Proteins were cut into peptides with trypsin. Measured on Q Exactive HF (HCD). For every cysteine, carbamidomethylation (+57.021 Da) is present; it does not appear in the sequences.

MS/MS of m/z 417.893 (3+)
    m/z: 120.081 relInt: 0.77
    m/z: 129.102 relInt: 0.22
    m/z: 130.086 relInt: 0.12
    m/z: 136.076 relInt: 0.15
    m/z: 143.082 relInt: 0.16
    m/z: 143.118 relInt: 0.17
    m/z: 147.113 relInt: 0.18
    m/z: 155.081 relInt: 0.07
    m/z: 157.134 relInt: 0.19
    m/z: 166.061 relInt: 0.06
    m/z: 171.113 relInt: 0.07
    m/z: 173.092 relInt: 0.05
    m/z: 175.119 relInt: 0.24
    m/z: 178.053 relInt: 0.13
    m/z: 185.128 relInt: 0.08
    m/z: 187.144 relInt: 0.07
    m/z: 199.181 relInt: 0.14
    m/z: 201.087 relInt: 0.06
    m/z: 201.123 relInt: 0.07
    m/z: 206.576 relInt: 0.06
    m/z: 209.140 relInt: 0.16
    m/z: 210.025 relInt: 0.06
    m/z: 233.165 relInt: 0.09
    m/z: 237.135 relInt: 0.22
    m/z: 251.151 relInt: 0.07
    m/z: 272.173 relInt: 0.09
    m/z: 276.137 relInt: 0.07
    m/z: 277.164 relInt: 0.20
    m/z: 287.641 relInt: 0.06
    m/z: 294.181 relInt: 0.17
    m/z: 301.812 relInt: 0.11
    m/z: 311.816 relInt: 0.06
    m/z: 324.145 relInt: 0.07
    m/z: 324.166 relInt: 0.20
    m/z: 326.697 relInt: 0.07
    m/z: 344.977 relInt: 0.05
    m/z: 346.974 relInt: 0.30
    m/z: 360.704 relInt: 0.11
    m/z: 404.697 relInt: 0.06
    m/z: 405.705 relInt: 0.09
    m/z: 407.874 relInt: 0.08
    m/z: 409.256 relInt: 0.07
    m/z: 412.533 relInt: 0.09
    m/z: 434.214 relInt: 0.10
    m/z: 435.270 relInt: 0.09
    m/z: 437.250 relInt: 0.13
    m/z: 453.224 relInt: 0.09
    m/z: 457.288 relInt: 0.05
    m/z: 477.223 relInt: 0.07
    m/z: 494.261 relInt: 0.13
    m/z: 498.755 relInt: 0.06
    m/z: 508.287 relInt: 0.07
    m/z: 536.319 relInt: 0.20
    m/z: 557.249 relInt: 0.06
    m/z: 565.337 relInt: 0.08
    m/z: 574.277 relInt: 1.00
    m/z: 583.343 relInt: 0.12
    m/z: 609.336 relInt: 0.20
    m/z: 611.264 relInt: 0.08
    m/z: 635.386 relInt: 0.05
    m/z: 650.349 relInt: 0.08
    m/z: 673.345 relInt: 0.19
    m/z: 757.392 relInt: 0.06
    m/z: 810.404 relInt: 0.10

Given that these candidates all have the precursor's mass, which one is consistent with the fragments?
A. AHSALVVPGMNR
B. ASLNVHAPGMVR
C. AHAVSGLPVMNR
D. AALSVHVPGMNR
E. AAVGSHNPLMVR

Best fit: D
Counting the matched b and y ions gives 5 for A, 1 for B, 1 for C, 9 for D and 2 for E.

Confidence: confident, 99%
Peak labels: 143.082 b2 | 175.119 y1 | 287.641 y5++ | 324.166 int. SVH | 405.705 y7++ | 437.250 int. LSVH | 477.223 y4 | 498.755 y9++ | 557.249 y5-NH3 | 574.277 y5 | 673.345 y6 | 810.404 y7